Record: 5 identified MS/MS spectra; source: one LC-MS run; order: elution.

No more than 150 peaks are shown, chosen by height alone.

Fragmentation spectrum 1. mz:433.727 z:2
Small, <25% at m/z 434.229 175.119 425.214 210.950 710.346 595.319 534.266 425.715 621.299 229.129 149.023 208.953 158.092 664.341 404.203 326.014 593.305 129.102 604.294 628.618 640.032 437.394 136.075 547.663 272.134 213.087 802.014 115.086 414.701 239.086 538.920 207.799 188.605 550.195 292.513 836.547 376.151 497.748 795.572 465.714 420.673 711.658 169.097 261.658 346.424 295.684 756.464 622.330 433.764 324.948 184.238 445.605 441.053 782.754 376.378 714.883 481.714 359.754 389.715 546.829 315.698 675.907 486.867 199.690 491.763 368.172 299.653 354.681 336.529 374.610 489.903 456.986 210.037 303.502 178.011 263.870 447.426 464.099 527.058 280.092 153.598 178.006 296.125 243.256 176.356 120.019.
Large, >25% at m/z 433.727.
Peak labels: 136.075 -> immonium Y; 158.092 -> y_1-NH3; 175.119 -> y_1; 229.129 -> y_2-NH3; 272.134 -> b_2; 425.214 -> parent-NH3++; 425.715 -> parent-NH3++ isotope; 433.727 -> parent++; 434.229 -> parent++ isotope; 534.266 -> b_4; 593.305 -> a_5; 595.319 -> y_5; 621.299 -> b_5; 710.346 -> y_6
Proposed peptides:
* RDYVSAR	high, 98%
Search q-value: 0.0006 | Precursor neutral mass: 865.439 Da

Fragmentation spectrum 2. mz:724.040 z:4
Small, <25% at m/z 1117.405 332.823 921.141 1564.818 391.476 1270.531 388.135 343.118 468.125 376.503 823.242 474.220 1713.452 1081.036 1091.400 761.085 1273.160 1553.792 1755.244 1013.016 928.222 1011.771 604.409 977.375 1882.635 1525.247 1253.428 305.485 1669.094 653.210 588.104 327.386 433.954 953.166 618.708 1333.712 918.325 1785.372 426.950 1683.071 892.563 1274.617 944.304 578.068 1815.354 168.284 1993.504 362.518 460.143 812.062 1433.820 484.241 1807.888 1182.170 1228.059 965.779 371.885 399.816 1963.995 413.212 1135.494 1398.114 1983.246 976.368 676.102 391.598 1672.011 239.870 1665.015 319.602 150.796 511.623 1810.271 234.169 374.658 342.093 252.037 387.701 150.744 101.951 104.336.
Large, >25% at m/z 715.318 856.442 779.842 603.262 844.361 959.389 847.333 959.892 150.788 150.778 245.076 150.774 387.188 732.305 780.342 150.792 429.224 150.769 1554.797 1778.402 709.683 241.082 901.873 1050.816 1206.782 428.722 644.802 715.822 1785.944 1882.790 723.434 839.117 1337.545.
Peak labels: 387.188 -> b_3; 388.135 -> internal-EEE; 428.722 -> y_7++; 474.220 -> b_4; 484.241 -> y_8-H2O++; 603.262 -> b_5; 715.318 -> y_12++; 715.822 -> y_12++ isotope; 732.305 -> b_6; 779.842 -> y_13++; 780.342 -> y_13++ isotope; 844.361 -> y_14++; 847.333 -> b_7; 856.442 -> y_7; 901.873 -> y_15++; 959.389 -> y_16++; 959.892 -> y_16++ isotope; 976.368 -> b_8; 977.375 -> b_8 isotope; 1091.400 -> b_9
Proposed peptides:
* KEESEEDEDDEEGEEEEPEEEKPK	fairly high, 90%
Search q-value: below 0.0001 | Precursor neutral mass: 2892.131 Da

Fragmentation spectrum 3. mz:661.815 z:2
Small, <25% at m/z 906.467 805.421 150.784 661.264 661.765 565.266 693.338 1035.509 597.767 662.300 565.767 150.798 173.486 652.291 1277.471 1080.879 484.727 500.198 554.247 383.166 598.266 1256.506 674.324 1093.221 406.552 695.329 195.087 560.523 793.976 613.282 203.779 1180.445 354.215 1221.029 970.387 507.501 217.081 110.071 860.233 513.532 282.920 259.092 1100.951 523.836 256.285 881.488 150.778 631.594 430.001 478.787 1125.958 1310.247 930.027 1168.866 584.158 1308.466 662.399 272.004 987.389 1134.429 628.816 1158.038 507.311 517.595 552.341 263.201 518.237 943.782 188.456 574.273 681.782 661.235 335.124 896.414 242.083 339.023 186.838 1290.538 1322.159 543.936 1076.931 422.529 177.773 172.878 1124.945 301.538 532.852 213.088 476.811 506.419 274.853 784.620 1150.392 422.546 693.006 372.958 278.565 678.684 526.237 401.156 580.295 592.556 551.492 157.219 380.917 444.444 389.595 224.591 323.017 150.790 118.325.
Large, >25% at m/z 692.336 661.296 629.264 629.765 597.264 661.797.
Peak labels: 500.198 -> b_5-H2O; 574.273 -> y_10-NH3++; 613.282 -> b_6-H2O; 692.336 -> y_6; 693.338 -> y_6 isotope; 805.421 -> y_7; 906.467 -> y_8; 1035.509 -> y_9
Proposed peptides:
* ASEETLPNGNYK	fairly high, 90%
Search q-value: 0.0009 | Precursor neutral mass: 1321.615 Da

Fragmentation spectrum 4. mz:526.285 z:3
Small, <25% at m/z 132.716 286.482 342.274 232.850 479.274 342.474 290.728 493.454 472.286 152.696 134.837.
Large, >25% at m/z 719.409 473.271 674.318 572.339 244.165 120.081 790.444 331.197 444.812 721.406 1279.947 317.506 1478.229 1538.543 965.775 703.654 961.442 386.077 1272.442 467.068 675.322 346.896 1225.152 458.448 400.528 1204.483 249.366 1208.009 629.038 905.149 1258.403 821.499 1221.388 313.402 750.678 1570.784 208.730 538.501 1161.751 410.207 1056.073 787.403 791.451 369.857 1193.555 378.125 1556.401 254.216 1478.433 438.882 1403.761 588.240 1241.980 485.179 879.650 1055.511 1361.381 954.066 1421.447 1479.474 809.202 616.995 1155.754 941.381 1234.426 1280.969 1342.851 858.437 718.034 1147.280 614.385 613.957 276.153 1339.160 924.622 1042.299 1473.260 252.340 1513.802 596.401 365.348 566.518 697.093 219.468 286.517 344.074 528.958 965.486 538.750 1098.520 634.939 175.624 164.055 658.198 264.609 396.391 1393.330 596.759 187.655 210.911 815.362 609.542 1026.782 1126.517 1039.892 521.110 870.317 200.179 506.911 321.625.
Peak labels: 120.081 -> immonium F; 244.165 -> y_2; 331.197 -> y_3; 473.271 -> y_5; 572.339 -> y_6; 674.318 -> b_7; 675.322 -> b_7 isotope; 719.409 -> y_7; 787.403 -> b_8; 790.444 -> y_8; 791.451 -> y_8 isotope; 858.437 -> b_9
Proposed peptides:
* AM[Oxidation]SLPTGLAFVAASPK	fairly high, 90%
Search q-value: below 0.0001 | Precursor neutral mass: 1575.833 Da

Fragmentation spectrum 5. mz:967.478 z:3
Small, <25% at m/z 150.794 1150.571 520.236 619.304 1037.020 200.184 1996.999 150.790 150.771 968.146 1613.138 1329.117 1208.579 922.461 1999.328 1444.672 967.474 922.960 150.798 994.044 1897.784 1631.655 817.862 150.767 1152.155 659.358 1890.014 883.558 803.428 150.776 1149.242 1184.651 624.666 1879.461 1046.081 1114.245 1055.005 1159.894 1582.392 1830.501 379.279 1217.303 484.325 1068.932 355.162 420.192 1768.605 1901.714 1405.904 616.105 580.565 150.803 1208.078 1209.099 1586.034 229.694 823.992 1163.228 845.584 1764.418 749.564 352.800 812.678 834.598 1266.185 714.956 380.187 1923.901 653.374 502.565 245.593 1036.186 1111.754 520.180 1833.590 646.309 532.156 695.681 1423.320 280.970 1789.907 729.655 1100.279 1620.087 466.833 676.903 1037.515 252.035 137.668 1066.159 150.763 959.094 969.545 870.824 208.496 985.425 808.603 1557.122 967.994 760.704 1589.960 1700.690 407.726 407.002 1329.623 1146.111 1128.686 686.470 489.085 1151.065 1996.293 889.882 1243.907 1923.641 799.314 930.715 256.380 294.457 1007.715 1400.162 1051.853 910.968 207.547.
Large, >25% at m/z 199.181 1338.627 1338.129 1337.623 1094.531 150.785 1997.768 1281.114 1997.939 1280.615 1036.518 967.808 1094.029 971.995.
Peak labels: 199.181 -> a_2; 200.184 -> a_2 isotope; 520.236 -> y_6; 619.304 -> y_7; 803.428 -> y_9; 922.461 -> y_19++; 922.960 -> y_19++ isotope; 967.474 -> parent+++; 967.808 -> parent+++ isotope; 968.146 -> parent+++ 2nd isotope; 971.995 -> y_20++; 1036.518 -> y_21++; 1037.020 -> y_21++ isotope; 1037.515 -> y_21++ 2nd isotope; 1094.029 -> y_22++; 1094.531 -> y_22++ isotope; 1150.571 -> y_23++; 1151.065 -> y_23++ isotope; 1208.078 -> y_24++; 1208.579 -> y_24++ isotope; 1329.117 -> y_27-NH3++; 1329.623 -> y_27-NH3++ isotope; 1337.623 -> y_27++; 1338.129 -> y_27++ isotope; 1338.627 -> y_27++ 2nd isotope
Proposed peptides:
* IIDGSDLDEVNALAVDRDGEALVSGGGDK	fairly high, 90%
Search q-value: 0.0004 | Precursor neutral mass: 2899.412 Da

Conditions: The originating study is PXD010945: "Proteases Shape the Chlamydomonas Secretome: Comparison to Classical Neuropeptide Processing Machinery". Organism: Chlamydomonas reinhardtii. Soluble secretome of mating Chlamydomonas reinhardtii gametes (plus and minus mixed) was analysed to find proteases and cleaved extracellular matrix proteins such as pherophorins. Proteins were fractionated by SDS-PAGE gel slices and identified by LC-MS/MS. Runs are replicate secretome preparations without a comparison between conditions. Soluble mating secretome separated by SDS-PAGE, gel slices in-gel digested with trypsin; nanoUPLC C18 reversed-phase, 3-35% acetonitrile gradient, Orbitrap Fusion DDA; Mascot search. Experimental condition: material: soluble secretome of mating gametes; extract: SDS-PAGE gel slice, tryptic digest. The peptides come from proteins digested with trypsin. Run on Orbitrap Fusion.